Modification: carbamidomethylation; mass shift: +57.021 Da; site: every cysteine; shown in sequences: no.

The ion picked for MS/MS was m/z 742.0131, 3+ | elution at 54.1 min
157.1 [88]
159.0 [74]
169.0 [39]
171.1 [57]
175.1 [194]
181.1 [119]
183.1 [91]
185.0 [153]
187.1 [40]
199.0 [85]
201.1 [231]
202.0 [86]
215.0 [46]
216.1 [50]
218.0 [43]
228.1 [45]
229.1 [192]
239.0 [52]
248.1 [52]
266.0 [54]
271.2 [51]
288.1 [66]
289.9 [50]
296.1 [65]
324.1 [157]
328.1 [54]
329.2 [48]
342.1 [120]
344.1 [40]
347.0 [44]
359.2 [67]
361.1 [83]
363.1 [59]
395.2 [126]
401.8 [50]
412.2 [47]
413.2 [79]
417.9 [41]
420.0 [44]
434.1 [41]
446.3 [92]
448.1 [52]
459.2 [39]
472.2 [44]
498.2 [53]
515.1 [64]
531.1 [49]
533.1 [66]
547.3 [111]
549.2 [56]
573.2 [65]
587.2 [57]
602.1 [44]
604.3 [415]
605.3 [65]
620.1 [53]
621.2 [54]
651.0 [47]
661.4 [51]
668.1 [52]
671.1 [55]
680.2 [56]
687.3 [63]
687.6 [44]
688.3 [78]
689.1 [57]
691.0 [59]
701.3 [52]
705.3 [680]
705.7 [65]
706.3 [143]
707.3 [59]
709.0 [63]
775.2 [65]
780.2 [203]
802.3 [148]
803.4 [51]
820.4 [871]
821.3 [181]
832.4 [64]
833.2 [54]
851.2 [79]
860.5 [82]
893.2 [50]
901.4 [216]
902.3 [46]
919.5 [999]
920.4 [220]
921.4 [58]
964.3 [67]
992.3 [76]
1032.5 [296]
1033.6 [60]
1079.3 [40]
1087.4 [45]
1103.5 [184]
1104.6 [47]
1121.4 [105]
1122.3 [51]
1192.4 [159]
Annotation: 919.5 (y9), 820.4 (y8), 705.3 (y7), 604.3 (y6), 1032.5 (y10), 201.1 (a2), 920.4 (y9 iso1), 901.4 (y9-H2O), 175.1 (y1), 229.1 (b2), 1103.5 (y11), 821.3 (y8 iso1), 1192.4 (b11), 324.1 (b3-H2O), 395.2 (b4-H2O), 342.1 (b3), 547.3 (y5), 1121.4 (b10), 446.3 (y4), 157.1 (y1-H2O), 413.2 (b4), 992.3 (b9), 359.2 (y3), 288.1 (y2), 775.2 (b7), 605.3 (y6 iso1), 573.2 (b5), 832.4 (b8), 1033.6 (y10 iso1), 1122.3 (b10 iso1), 271.2 (y2-NH3), 1104.6 (y11 iso1), 902.3 (y9-H2O iso1)
Top hit: EVIACSDGCEAIVDTGTSAIR
Est. probability: 99%
Monoisotopic mass: 2223.0147 Da | Intensity explained: 61% | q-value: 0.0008 | Residues the ladder does not order: E1-V2, S6-D7

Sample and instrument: The proteins underwent trypsin digestion. Fragmentation by HCD. Fragments were measured at unit resolution, so match them within 0.5 m/z.